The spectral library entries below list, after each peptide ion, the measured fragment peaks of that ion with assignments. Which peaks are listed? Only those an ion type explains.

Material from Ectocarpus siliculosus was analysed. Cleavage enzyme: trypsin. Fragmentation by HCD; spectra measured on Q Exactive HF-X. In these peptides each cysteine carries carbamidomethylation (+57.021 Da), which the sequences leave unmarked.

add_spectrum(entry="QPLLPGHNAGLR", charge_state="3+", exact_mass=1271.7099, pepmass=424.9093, peak_mz=[101.0717,110.0718,175.1195,208.1083,209.0918,288.2033,334.1855,345.2260,362.6964,363.2061,402.7109,411.2228,416.2631,418.9072,434.2764,530.3051,588.3526,667.3605,724.3848,821.4354], rel_int=[7,71,41,20,12,100,44,13,20,12,9,86,22,17,13,51,30,8,16,12], label=["a1","imm H","y1","b2-H2O","b2-NH3","y2","y6++","y3","y7++","b7-H2O++","y8-NH3++","y8++","y4","parent-H2O+++","b4-H2O","y5","b6-H2O","y6","y7","y8"])
How sure: very high, 99%

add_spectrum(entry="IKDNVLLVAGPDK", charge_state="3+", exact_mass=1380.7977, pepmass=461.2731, peak_mz=[129.1026,130.0867,147.1131,228.1350,270.1093,329.1463,359.1933,416.2145,487.2517,553.2988,570.3254,586.3198,683.4103,699.4039,796.4975], rel_int=[72,31,79,29,15,18,37,75,100,15,37,54,30,40,19], label=["y1-H2O","y1-NH3","y1","internal VAG","internal GPD","internal DNV","y3","y4","y5","b5-NH3","b5","y6","b6","y7","b7"])
How sure: very high, 99%

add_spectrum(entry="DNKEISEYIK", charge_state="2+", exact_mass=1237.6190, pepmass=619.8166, peak_mz=[86.0970,102.0554,129.1023,130.0863,136.0757,147.1127,201.1229,230.0770,240.1338,258.1457,260.1965,341.1455,380.1454,423.2604,469.2068,470.1907,487.2126,493.2304,505.2831,562.3062,611.2997,639.3350,752.4203,863.4501,881.4631,1009.5615], rel_int=[52,17,100,27,47,62,6,9,12,6,14,7,6,8,6,7,10,6,14,11,15,18,22,5,29,6], label=["imm L/I","imm E","y1-H2O","y1-NH3","imm Y","y1","internal IS","b2","internal KE-H2O","internal KE","y2","b3-NH3","internal SEY","y3","b4-H2O","b4-NH3","b4","internal ISEY","y8++","y9++","parent-NH3++","y5","y6","y7-H2O","y7","y8"])
How sure: very high, 99%

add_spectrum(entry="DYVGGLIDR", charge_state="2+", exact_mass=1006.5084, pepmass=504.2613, peak_mz=[72.0815,86.0971,136.0759,175.1192,251.1028,279.0978,573.3353,630.3575,729.4260], rel_int=[34,53,55,24,100,42,7,53,25], label=["imm V","imm L/I","imm Y","y1","a2","b2","y5","y6","y7"])
How sure: very high, 99%